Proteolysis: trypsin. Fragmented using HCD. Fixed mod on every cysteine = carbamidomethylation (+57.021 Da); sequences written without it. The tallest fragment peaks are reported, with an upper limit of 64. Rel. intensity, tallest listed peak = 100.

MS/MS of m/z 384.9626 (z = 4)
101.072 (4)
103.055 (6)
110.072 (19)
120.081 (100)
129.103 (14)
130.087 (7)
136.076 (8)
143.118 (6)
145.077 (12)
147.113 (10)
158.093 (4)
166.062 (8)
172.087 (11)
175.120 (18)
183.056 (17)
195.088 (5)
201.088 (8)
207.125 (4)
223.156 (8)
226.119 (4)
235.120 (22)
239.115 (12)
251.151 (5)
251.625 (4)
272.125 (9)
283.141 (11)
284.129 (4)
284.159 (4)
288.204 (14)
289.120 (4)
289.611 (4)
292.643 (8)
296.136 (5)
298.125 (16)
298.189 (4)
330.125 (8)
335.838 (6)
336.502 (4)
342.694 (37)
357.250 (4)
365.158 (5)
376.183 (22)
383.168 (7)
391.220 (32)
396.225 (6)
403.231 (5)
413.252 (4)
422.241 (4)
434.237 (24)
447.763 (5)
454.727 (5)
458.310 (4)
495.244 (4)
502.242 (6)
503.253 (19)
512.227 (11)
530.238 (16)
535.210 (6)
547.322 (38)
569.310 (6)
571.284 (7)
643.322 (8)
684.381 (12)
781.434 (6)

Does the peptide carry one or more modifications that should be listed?
Modifications to report: none.

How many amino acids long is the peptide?
14 residues.

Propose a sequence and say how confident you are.
THGSFILPHISTAR 99%

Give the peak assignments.
ion	m/z
y1 +R	175.120
y4 +STA	434.237
y5 +I	547.322
y6 +H	684.381
y6^2	342.694
y7 +P	781.434
y7^2	391.220
y8^2 +L	447.763
b2 +TH	239.115
b3 +G	296.136
b4 +S	383.168
b5 +F	530.238
b6 +I	643.322
y1-17	158.093
b4-18	365.158
b5-18	512.227
a5	502.242
internal-HG	195.088
internal-PH-28	207.125
internal-HI-28	223.156
internal-PH	235.120
internal-HI	251.151
Imm-H	110.072
Imm-F	120.081

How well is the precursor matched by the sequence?
The calculated m/z equals 384.9625; accordingly, the error equals +0.3 ppm.

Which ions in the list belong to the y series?
y1, y4, y5, y6, y7 and y8.

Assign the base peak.
m/z 120.081 is identified as Imm-F, representing the immonium ion of phenylalanine.

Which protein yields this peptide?
Cytosolic iron-sulfur assembly component 3 (CIAO3, Q9H6Q4), residues 200 to 213.